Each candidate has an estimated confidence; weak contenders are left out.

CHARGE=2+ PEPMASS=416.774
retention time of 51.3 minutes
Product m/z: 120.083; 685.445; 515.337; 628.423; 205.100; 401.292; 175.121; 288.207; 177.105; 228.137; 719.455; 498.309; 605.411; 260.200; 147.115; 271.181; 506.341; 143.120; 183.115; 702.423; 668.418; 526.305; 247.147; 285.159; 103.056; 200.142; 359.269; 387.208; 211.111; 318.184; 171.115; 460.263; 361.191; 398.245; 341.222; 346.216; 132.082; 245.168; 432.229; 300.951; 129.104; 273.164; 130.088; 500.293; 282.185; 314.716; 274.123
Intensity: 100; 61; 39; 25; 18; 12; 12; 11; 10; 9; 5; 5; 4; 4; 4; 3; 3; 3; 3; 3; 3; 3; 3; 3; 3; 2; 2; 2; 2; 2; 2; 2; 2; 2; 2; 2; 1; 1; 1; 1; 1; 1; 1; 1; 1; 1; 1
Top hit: LNVFVIK (99%)
Formula: C41H69N9O9 | Bond coverage: 6 of 6 | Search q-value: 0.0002 | Observed mass: 831.533 Da
Interpreted peaks: y1+ (147.115), y2+ (260.200), y3+ (359.269), y4+ (506.341), y5+ (605.411), y6+ (719.455), b2+ (228.137), y1-H2O+ (129.104), y1-NH3+ (130.088), y6-NH3+ (702.423), b2-NH3+ (211.111), b6-H2O+ (668.418), a2+ (200.142), int(VFV) (346.216), int(NVF) (361.191), int(NVFV) (460.263), immonium F (120.083)
Likely co-fragmented peptide: FGLNIIR/2 at m/z 416.76, with y1+ (175.121), b2+ (205.100), y2+ (288.207), b3+ (318.184), y3+ (401.292), b4+ (432.229), y4+ (515.337), y5+ (628.423), y6+ (685.445)

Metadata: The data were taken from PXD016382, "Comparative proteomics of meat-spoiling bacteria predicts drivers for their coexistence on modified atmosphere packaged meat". Sample conditions: material: bacterial cells; medium: meat simulation medium; time: exponential growth phase. Digestion enzyme: trypsin. MS/MS on Q Exactive HF-X, fragmentation by HCD.